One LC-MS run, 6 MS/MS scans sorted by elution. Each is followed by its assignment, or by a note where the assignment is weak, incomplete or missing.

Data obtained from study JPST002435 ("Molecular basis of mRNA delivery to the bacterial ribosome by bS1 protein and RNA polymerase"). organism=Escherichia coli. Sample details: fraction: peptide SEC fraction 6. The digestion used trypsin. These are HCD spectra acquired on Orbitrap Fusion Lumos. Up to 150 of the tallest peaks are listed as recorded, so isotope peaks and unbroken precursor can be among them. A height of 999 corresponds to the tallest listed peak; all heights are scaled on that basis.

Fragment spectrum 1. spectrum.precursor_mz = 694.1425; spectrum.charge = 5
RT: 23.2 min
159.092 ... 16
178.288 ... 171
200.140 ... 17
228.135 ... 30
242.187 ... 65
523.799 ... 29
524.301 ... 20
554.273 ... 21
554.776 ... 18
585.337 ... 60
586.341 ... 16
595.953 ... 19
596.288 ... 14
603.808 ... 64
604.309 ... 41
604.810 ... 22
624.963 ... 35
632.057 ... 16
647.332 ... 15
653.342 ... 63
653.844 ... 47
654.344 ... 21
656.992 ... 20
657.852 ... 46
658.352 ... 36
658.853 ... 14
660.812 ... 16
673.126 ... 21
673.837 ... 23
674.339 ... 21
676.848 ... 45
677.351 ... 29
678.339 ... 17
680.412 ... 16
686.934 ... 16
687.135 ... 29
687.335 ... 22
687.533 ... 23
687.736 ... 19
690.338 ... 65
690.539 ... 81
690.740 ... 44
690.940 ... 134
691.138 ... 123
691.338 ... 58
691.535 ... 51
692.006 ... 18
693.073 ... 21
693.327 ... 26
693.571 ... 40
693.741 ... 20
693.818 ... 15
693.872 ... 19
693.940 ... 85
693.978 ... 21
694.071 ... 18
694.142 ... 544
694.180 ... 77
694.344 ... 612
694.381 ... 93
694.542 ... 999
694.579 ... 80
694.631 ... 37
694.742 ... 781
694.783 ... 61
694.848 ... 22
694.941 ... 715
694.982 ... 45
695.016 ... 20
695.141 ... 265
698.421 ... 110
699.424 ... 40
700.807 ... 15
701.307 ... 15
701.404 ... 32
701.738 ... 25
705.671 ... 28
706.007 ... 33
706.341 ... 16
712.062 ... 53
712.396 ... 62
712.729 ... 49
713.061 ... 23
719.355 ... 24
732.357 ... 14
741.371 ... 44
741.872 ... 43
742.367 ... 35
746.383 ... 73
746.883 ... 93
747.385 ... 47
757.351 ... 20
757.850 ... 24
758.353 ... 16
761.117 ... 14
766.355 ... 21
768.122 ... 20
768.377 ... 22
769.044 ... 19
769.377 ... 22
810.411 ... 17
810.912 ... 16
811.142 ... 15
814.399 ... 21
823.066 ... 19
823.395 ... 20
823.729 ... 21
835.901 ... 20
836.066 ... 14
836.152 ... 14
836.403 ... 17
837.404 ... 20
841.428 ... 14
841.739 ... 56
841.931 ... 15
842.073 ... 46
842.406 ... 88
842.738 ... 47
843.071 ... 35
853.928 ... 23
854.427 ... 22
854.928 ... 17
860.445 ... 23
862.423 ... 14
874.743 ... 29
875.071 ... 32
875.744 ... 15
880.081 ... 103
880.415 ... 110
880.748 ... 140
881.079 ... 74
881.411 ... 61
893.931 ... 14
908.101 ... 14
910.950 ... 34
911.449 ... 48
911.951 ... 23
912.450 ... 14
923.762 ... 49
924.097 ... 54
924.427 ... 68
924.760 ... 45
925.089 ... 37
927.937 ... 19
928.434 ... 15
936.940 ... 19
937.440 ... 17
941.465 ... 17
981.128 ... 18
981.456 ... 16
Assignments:
647.332 y5
860.445 y7 +NV
676.848 y12++
741.371 y13++ +E
841.428 y15++ +SI
941.465 y17++ +EA
719.355 y19+++ +HH
768.377 y20+++ +F
841.739 y22+++ +GY
880.081 y23+++ +D
923.762 y24+++ +M
585.337 b6
698.421 b7 +L
595.953 b16+++
936.940 b17++ +S
624.963 b17+++
705.671 b19+++ +IE
680.412 b7-H2O
927.937 b17-H2O++
690.539 p-H2O^5
690.740 p-NH3^5
694.142 p^5
586.341 b6 isotope
596.288 b16+++ isotope
677.351 y12++ isotope
690.940 p-NH3^5 isotope
691.138 p-NH3^5 2nd isotope
691.338 p-NH3^5 3rd isotope
694.344 p^5 isotope
694.542 p^5 2nd isotope
694.742 p^5 3rd isotope
699.424 b7 isotope
706.007 b19+++ isotope
706.341 b19+++ 2nd isotope
741.872 y13++ isotope
841.931 y15++ isotope
842.073 y22+++ isotope
842.406 y22+++ 2nd isotope
842.738 y22+++ 3rd isotope
880.415 y23+++ isotope
880.748 y23+++ 2nd isotope
881.079 y23+++ 3rd isotope
924.097 y24+++ isotope
924.427 y24+++ 2nd isotope
924.760 y24+++ 3rd isotope
928.434 b17-H2O++ isotope
937.440 b17++ isotope
Best hit: KTNLAGLMDGYFHHEASIEGGQHLNVNVMNR[+14.0157]
Probability correct: 85%
Alternatives: something else (15%)

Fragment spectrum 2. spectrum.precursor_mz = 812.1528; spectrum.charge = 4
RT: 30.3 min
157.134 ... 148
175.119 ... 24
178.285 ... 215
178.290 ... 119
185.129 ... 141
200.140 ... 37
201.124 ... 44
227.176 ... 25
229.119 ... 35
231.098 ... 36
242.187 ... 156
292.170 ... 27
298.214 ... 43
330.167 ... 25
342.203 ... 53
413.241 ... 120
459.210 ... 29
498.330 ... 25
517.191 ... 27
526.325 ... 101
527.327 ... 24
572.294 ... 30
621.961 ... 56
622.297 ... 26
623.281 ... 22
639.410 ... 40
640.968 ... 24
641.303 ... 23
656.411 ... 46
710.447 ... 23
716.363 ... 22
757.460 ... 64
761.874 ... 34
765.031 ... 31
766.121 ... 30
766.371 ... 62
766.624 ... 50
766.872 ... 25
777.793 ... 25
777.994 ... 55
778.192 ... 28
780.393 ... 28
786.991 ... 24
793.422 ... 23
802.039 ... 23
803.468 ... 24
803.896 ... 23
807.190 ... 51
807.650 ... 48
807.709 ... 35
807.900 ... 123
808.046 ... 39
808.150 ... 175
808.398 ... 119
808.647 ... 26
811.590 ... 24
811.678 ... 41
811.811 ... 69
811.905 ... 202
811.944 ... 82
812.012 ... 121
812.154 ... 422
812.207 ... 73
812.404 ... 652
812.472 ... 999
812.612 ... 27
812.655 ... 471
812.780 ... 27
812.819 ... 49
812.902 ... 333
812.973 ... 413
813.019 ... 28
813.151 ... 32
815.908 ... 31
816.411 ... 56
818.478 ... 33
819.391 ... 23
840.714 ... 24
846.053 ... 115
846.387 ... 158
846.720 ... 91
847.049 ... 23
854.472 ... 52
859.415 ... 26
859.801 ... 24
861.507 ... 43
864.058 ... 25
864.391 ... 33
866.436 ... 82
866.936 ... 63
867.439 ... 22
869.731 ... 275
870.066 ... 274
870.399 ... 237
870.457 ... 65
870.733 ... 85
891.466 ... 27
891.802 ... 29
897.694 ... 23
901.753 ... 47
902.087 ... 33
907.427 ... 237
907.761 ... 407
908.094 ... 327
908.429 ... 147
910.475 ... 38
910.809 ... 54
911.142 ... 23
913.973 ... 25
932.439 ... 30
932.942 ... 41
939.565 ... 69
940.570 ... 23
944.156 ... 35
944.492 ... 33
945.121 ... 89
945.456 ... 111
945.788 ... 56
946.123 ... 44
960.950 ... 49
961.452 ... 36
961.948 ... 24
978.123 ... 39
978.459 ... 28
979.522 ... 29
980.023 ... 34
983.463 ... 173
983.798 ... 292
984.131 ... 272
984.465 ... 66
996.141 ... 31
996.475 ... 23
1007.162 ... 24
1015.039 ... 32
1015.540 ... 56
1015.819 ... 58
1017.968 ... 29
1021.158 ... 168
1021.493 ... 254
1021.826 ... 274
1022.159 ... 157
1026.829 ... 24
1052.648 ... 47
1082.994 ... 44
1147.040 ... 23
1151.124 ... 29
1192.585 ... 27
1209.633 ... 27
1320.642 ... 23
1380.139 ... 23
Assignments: nothing assigned
Best hit: unidentified

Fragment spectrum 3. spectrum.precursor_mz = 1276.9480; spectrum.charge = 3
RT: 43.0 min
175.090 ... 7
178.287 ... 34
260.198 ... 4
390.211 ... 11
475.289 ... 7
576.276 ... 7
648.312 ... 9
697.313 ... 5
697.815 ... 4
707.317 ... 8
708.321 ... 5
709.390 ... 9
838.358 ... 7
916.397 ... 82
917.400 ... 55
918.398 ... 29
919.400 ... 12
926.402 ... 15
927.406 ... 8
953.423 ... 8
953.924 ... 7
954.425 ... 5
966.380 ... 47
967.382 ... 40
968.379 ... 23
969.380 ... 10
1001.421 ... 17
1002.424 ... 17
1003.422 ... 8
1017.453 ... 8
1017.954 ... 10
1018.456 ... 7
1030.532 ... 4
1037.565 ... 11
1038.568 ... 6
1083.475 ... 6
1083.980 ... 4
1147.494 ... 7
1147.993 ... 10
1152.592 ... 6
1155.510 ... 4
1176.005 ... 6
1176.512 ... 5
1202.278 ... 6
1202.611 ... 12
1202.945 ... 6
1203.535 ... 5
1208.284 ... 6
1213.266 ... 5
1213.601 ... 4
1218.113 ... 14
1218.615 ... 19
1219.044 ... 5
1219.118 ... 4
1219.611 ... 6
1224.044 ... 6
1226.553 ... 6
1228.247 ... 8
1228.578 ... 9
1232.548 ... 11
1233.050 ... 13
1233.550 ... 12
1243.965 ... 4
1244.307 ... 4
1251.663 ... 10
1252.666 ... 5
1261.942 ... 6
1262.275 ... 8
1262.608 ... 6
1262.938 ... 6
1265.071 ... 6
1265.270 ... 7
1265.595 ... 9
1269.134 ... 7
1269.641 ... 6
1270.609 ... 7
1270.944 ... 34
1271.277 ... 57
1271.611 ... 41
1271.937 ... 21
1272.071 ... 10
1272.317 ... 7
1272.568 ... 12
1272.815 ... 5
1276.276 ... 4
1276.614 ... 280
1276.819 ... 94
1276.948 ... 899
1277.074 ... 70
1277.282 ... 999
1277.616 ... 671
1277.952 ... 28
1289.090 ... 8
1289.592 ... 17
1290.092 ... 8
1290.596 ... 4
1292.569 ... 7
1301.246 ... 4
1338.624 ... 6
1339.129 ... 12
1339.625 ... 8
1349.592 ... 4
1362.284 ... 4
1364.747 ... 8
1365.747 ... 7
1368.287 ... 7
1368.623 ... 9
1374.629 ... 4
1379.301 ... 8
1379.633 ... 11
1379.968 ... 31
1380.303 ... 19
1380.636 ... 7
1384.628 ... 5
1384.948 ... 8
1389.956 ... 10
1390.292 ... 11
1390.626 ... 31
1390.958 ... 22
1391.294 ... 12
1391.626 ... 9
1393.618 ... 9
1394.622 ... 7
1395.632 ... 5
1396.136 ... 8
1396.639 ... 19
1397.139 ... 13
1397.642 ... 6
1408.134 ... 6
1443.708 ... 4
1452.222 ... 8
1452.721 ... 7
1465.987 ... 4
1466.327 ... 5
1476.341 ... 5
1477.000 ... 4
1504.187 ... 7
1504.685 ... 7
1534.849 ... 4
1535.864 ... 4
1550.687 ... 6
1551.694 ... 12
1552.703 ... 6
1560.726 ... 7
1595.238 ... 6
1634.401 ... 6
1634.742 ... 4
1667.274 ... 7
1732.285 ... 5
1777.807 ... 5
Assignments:
260.198 y2 +LK
475.289 y4 +TN
709.390 y6 +SF
1037.565 y9 +TNI
1152.592 y10 +D
1251.663 y11 +V
1364.747 y12 +I
1534.849 y14 +GL
1030.532 y18++
1218.113 y21++ +PMF
648.312 b5
926.402 b7 +YD
1155.510 b9 +QT
1292.569 b10 +H
1393.618 b11 +T
697.313 b11++
953.423 b15++
1017.453 b16++ +Q
1147.494 b18++ +ME
1176.005 b19++ +G
1232.548 b20++ +L
1289.090 b21++ +I
1338.624 b22++ +V
1224.044 b20-NH3++
1595.238 b27-NH3++
1270.609 p-H2O+++
1270.944 p-NH3+++
1276.614 p+++
697.815 b11++ isotope
927.406 b7 isotope
953.924 b15++ isotope
954.425 b15++ 2nd isotope
1017.954 b16++ isotope
1018.456 b16++ 2nd isotope
1038.568 y9 isotope
1147.993 b18++ isotope
1176.512 b19++ isotope
1218.615 y21++ isotope
1219.118 y21++ 2nd isotope
1219.611 y21++ 3rd isotope
1233.050 b20++ isotope
1233.550 b20++ 2nd isotope
1252.666 y11 isotope
1271.277 p-NH3+++ isotope
1271.611 p-NH3+++ 2nd isotope
1271.937 p-NH3+++ 3rd isotope
1276.948 p+++ isotope
1277.282 p+++ 2nd isotope
1277.616 p+++ 3rd isotope
1289.592 b21++ isotope
1290.092 b21++ 2nd isotope
1290.596 b21++ 3rd isotope
1339.129 b22++ isotope
1339.625 b22++ 2nd isotope
1365.747 y12 isotope
1394.622 b11 isotope
1395.632 b11 2nd isotope
1535.864 y14 isotope
Best hit: VYRNDYDQTHTPMFHQMEGLIVDTNISFTNLK selected as M+1
Probability correct: 99%

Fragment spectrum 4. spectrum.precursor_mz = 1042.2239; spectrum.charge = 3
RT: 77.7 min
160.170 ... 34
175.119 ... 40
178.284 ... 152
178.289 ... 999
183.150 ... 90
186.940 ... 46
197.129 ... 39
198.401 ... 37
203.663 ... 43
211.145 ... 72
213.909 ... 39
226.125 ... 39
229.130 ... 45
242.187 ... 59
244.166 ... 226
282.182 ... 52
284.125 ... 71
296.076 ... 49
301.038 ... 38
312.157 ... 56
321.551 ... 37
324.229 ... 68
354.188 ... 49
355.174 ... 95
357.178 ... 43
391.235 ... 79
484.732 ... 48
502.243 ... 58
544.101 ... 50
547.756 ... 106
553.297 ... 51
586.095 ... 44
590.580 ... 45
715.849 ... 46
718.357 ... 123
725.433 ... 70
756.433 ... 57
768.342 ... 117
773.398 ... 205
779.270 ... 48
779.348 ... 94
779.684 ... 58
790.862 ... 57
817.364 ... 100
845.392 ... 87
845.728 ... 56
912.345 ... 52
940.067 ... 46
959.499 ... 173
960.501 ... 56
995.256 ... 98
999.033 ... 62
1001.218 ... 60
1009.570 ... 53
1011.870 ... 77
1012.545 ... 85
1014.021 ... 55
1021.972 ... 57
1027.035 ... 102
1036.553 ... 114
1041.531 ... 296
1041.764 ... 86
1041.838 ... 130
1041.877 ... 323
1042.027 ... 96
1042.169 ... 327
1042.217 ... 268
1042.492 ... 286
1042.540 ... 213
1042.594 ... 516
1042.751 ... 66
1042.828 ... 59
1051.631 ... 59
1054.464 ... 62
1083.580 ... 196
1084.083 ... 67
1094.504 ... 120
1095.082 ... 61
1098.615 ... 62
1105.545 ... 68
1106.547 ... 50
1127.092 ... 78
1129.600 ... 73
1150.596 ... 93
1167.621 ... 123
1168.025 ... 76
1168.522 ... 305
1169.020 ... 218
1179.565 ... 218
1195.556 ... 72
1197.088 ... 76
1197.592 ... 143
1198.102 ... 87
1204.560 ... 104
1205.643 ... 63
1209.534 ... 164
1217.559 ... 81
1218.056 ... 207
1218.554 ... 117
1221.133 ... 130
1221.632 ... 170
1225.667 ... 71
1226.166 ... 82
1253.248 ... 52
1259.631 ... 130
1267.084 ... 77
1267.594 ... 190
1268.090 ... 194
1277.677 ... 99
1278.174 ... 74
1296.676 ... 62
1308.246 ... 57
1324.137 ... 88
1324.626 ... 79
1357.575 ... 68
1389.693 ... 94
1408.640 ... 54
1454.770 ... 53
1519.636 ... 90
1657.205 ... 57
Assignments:
355.174 y3 +HAQ
502.243 y4 +F
773.398 y7 +GTL
959.499 y9 +SV
1129.600 y11 +GI
1389.693 y13 +ME
1014.021 y20++
1221.133 y25++
1277.677 y26++ +I
357.178 b4
1098.615 b12
1027.035 b22++
1083.580 b23++ +I
1127.092 b24++ +S
553.297 b6-H2O
1167.621 b25-H2O++
1036.553 p-NH3+++
1042.217 p+++
960.501 y9 isotope
1084.083 b23++ isotope
1221.632 y25++ isotope
1278.174 y26++ isotope
Best hit: AGIDTIIAAGSKPGVIGDVMEGISVGTLFHAQ
Probability correct: 90%

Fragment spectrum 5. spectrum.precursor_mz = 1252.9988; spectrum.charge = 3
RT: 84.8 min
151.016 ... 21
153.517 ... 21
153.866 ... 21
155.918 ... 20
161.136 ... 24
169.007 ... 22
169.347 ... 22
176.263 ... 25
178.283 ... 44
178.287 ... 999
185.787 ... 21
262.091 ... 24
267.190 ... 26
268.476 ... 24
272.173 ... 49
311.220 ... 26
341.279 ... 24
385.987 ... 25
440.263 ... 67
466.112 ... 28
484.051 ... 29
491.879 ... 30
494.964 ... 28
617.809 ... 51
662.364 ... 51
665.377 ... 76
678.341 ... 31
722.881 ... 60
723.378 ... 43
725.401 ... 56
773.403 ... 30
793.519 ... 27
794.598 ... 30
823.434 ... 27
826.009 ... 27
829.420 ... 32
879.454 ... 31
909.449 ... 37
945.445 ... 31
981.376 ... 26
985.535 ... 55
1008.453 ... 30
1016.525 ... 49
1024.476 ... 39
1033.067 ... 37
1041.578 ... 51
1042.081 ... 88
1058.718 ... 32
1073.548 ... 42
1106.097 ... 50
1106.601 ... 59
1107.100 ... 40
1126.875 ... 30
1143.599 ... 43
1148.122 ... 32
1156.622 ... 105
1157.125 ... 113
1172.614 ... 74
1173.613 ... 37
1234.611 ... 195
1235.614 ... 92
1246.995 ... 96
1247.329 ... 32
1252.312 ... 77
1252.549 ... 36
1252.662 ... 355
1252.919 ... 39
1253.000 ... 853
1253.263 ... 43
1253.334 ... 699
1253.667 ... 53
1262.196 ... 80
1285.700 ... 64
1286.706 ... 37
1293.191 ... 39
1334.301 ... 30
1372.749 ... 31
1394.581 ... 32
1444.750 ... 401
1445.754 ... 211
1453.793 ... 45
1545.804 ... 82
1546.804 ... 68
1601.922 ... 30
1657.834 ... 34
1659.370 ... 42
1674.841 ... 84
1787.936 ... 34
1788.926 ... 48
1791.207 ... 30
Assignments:
272.173 y2 +PR
440.263 y4 +PA
665.377 y6 +PQ
909.449 y8 +DE
1024.476 y9 +D
1234.611 y11 +PL
617.809 y11++
1444.750 y13 +PL
722.881 y13++
1545.804 y14 +T
773.403 y14++
1674.841 y15 +E
1787.936 y16 +L
725.401 b6
1016.525 b8 +YQ
1073.548 b9 +G
1172.614 b10 +V
1285.700 b11 +L
1041.578 b18++
1106.097 b19++ +E
1156.622 b20++ +T
1453.793 b13-H2O
1033.067 b18-NH3++
1246.995 p-NH3+++
1252.662 p+++
723.378 y13++ isotope
1042.081 b18++ isotope
1106.601 b19++ isotope
1107.100 b19++ 2nd isotope
1157.125 b20++ isotope
1173.613 b10 isotope
1235.614 y11 isotope
1247.329 p-NH3+++ isotope
1253.000 p+++ isotope
1253.334 p+++ 2nd isotope
1253.667 p+++ 3rd isotope
1286.706 b11 isotope
1445.754 y13 isotope
1546.804 y14 isotope
1788.926 y16 isotope
Best hit: LVHDFIYQGVLSVLQQQLETPLPLDDEPQPAPR selected as M+1
Probability correct: 90%

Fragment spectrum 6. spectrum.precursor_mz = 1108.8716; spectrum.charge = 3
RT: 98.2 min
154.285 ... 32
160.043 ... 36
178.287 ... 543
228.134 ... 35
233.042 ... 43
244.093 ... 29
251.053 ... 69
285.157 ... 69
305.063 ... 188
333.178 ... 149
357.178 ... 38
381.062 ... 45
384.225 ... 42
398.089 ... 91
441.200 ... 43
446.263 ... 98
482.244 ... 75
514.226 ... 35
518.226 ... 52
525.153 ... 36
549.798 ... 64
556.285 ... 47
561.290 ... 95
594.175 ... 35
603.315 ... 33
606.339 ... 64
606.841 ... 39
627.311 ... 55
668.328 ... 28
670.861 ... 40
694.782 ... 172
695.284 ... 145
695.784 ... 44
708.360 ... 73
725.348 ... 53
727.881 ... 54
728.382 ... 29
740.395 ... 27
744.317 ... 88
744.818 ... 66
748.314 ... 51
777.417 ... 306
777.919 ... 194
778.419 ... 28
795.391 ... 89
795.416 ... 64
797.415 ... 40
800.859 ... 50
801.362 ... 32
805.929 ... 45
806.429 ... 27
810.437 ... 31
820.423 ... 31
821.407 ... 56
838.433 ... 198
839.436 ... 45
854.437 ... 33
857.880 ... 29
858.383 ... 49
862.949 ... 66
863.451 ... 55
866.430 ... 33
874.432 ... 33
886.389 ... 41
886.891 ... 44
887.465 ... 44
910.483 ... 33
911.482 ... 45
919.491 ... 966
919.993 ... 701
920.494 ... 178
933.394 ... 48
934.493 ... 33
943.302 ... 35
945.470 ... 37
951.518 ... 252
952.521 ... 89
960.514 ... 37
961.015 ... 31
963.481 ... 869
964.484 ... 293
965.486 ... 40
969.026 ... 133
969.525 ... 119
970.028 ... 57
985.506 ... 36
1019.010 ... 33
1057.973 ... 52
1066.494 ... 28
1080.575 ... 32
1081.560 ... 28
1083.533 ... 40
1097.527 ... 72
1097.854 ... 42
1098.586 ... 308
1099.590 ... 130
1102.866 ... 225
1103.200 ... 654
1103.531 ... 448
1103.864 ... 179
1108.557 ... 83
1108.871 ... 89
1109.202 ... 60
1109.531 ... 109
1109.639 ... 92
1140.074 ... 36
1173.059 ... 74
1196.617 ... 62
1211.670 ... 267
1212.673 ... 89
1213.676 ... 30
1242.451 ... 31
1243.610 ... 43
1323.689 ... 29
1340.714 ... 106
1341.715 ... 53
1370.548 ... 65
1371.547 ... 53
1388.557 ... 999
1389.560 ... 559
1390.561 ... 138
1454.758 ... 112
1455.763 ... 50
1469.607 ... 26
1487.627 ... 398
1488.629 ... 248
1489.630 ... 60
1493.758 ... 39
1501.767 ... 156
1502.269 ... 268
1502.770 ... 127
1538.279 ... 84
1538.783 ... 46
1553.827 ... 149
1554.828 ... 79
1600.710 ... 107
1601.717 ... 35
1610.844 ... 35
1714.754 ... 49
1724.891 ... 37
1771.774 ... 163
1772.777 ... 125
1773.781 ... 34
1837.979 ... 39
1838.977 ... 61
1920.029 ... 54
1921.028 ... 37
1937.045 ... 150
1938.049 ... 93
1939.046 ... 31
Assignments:
748.314 y8
933.394 y10 +NA
556.285 b6
795.416 b9 +PAA
1019.010 b22++
1083.533 b23++ +E
1140.074 b24++ +L
1196.617 b25++ +L
244.093 y2-H2O
777.417 b9-H2O
795.391 b17-H2O++
874.432 b19-H2O++
1102.866 p-H2O+++
1103.200 p-NH3+++
1108.871 p+++
778.419 b9-H2O isotope
1103.531 p-NH3+++ isotope
1103.864 p-NH3+++ 2nd isotope
1109.202 p+++ isotope
1109.531 p+++ 2nd isotope
Best hit: RAAGEAPAAPQ[+0.9840]VTAEDASASLAELLNAGLGGSDNE
Probability correct: 45%
Alternatives: something else (55%)